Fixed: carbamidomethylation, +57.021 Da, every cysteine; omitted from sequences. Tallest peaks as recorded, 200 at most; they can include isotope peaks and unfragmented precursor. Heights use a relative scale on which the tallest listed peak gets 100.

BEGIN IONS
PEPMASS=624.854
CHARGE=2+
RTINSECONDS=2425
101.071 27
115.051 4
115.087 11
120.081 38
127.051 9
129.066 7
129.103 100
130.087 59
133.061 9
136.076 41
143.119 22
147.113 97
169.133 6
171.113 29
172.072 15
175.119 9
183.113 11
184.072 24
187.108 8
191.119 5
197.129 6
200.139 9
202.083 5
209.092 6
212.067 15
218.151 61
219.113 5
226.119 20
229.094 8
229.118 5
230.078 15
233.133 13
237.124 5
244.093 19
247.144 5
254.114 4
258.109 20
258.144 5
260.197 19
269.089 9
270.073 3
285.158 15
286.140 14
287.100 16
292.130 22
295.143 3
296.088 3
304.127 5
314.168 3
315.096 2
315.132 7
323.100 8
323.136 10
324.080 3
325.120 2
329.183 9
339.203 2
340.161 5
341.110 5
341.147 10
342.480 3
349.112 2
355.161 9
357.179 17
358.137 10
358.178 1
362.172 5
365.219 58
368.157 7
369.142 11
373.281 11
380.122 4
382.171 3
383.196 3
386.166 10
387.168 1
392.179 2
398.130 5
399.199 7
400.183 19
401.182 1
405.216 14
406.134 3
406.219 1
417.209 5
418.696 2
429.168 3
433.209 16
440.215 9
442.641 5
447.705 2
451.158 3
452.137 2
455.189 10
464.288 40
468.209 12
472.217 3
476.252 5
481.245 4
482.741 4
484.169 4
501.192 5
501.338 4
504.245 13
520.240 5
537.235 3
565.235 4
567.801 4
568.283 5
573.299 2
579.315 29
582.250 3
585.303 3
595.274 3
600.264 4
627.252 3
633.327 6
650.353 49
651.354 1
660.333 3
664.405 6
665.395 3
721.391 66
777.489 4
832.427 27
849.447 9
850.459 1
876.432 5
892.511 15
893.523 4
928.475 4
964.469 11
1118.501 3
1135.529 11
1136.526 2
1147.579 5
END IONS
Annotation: y1 = 147.113; y2 = 260.197; y3 = 373.281; y4 = 501.338; y5 = 664.405; y6 = 777.489; y7 = 892.511; b2 = 229.094; b4 = 472.217; b5 = 585.303; b7 = 876.432; y1-H2O = 129.103; y1-NH3 = 130.087; b2-NH3 = 212.067; b3-NH3 = 340.161; b4-NH3 = 455.189; b5-NH3 = 568.283; internal IYQ = 405.216; internal DIYQ = 520.240; immonium Q = 101.071; immonium Y = 136.076; internal IYQ 13C = 406.219
Sequence: NNKDIYQLIK
Reliability: very strong, 99%
Modified residues: none
Molecular formula: C56H93N15O17
Explained intensity: 29%
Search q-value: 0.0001
Protein: Tryptophanase (tnaA, A0AA87NSF4)
Location: 272-281
Residues whose order the peaks leave open: none

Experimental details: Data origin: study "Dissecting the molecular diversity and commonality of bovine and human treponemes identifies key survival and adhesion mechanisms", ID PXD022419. Proteins were digested with trypsin. The instrument was Q Exactive.